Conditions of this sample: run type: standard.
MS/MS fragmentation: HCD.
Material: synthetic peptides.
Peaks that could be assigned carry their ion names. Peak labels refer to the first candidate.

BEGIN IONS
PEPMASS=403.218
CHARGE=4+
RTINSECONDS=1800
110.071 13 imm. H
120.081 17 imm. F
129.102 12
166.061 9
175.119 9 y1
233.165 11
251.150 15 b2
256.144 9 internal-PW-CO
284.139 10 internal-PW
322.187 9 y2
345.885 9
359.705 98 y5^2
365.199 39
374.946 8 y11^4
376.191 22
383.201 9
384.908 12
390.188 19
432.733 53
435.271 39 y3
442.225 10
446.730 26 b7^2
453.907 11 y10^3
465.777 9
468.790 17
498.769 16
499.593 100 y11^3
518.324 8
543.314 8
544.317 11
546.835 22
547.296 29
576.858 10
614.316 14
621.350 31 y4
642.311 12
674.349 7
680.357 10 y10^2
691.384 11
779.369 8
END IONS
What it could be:
- IHNFRSHPWLFR (0.99)
PTMs: none | Intensity explained: 51% | Bond coverage: 7 of 11 | Residues the ladder does not order: N3-H7